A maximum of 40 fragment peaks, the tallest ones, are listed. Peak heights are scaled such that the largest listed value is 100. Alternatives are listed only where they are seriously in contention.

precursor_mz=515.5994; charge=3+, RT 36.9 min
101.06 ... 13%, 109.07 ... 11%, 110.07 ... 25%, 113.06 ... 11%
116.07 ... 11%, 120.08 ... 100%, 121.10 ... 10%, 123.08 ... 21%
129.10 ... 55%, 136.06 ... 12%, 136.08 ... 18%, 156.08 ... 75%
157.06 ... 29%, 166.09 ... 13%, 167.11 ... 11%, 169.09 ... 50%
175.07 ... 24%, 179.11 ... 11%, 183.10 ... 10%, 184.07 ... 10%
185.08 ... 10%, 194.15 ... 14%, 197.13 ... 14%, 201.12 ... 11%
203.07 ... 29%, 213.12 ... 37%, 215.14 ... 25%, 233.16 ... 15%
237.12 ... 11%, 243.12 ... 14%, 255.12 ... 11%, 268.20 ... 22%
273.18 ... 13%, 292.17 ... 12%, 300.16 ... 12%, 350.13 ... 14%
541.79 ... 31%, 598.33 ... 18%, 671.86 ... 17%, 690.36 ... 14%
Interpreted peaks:
* 156.08 = y_1
* 690.36 = y_6
* 541.79 = y_9^2+
* 598.33 = y_10^2+
* 671.86 = y_11^2+
* 203.07 = b_2
* 350.13 = b_3
* 175.07 = a_2
* 197.13 = int LT-18
* 215.14 = int LT
* 292.17 = int YK
* 110.07 = H immonium
* 120.08 = F immonium
* 136.08 = Y immonium
Top hit: SDFLTYKSGVYKH 0.90
Modifications: none
Calculated mass: 1543.7671 Da
Bond coverage: 5 of 12
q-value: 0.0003
Source protein: Cathepsin B (Ctsb, P10605)
Order not shown by the fragments: S1-D2, T5-K7, S8-K12

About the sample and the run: The origin of the sample is Mus musculus. The sample: material: brain; strain: C57BL/KS; genotype: Lepr db/+; health: lean control; time: age 15 weeks. A protease was not used on the sample before the peptides were measured. Fragmentation type: HCD.